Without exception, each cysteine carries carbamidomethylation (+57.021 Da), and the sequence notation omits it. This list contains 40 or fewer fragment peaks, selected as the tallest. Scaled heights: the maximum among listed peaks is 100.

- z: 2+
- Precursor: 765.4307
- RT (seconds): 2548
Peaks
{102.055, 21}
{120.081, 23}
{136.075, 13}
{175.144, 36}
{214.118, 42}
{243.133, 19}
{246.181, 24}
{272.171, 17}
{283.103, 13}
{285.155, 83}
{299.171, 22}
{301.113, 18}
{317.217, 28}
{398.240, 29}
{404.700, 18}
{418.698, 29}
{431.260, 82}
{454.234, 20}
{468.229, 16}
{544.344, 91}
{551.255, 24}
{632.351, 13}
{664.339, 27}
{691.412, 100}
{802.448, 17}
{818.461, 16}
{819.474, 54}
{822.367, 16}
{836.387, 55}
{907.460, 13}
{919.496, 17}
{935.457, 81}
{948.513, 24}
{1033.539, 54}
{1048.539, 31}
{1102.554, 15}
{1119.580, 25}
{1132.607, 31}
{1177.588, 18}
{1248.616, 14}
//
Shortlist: {"VNALVNTSVVFNPR": "90%"}
Modified residues: none
Chemical formula: C68H112N20O20
Matched intensity: 26%
Bond coverage: 7 of 13
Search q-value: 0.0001
Stretches of unproven order: V1-N2, T7-V9, V10-N12, P13-R14
Peak annotations:
imm(F) 120.081
b_2 214.118
y_2 272.171
b_3 285.155
int(NAL) 299.171
b_4 398.240
y_5 632.351
y_8 919.496
y_9 1033.539
y_10 1132.607

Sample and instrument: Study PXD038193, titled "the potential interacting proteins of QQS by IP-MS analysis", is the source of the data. The material is from Arabidopsis thaliana. The study looks for proteins that interact with QQS in Arabidopsis anthers at flower stages 12-15. Anthers from plants overexpressing tagged QQS (35S:QQS-Flag or 35S:QQS-GFP) and from wild type were immunoprecipitated with anti-FLAG or anti-GFP and analysed by MS. Wild type serves as the background control for each tag. Experimental condition: material: anthers; time: flower stage 12-15; genotype: QQS overexpression (35S:QQS-GFP); extract: anti-GFP immunoprecipitation. The proteins had been digested by trypsin. Instrument: LTQ (fragmentation by HCD).